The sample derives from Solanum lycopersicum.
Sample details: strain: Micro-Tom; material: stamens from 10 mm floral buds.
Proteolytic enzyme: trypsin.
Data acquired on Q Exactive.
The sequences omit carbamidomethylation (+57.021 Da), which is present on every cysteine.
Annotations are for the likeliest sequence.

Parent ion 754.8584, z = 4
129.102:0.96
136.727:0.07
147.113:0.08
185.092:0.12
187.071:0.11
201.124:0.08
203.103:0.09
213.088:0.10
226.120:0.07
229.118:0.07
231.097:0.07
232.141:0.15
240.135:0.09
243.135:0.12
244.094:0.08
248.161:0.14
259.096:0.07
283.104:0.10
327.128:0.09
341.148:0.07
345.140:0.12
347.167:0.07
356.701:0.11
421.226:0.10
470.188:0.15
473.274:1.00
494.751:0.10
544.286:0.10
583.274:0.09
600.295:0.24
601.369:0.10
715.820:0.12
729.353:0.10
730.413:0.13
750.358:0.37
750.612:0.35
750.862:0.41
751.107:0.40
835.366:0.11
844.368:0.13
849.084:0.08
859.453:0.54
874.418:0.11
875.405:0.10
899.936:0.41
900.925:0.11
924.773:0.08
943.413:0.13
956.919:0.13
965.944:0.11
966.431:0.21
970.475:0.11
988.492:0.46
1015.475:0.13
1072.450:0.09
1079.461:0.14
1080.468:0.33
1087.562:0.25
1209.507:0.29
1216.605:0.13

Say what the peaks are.
147.113  y1 +K
248.161  y2 +T
473.274  y4 +PQ
601.369  y5 +K
201.124  y5+++
730.413  y6 +E
859.453  y7 +E
988.492  y8 +E
494.751  y8++
1087.562  y9 +V
544.286  y9++
1216.605  y10 +E
899.936  y15++
600.295  y15+++
231.097  b2 +ET
345.140  b3 +N
715.820  b12++
844.368  b14++ +QE
129.102  y1-H2O
356.701  y6-H2O++
421.226  y7-H2O++
970.475  y8-H2O
213.088  b2-H2O
327.128  b3-H2O
943.413  b8-H2O
1072.450  b9-H2O
835.366  b14-H2O++
956.919  b16-NH3++
203.103  a2
750.358  p-H2O++++
750.612  p-NH3++++
226.120  int. PQ
229.118  int. EV
243.135  int. EI
244.094  int. NE
341.148  int. PDQ
470.188  int. PDQE
583.274  int. PDQEI
750.862  p-NH3++++ M+1
751.107  p-NH3++++ M+2

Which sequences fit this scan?
ETNETKEEEKPDQEIEVEEEKPQTK (confident)